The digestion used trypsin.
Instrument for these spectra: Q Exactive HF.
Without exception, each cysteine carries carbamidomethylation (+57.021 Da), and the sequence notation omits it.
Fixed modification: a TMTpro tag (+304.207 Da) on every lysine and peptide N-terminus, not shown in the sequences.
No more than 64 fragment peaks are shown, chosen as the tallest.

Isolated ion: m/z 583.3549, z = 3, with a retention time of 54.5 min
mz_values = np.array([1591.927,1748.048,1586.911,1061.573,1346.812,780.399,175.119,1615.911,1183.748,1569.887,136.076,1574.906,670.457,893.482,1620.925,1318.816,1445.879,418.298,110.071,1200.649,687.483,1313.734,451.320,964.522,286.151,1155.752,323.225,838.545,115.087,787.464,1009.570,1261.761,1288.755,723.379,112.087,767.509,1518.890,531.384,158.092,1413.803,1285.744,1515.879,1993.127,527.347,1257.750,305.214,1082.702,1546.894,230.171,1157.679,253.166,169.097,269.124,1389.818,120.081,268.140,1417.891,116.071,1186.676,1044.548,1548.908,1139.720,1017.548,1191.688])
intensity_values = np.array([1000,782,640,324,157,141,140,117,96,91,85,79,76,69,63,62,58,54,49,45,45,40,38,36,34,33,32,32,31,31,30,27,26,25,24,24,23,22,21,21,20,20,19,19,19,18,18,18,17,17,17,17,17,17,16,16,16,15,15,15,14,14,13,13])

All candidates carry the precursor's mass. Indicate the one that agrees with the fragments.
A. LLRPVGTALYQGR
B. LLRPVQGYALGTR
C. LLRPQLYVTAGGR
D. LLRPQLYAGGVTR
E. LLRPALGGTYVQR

Candidate E.

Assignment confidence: 99%
Annotated peaks:
imm R-NH3	112.09
imm Y	136.08
y1-NH3+	158.09
y1+	175.12
y2-NH3+	286.15
intact tag	305.21
b1+	418.30
b2+	531.38
b3-NH3+	670.46
b3+	687.48
y6+	723.38
b4-NH3+	767.51
y7+	780.40
b5-NH3+	838.55
y8+	893.48
y9+	964.52
y10-NH3+	1044.55
y10+	1061.57
b8+	1082.70
a9+	1155.75
b9+	1183.75
y11-NH3+	1200.65
y12-NH3+	1313.73
a10+	1318.82
b10+	1346.81
a11+	1417.89
b11+	1445.88
parent+	1748.05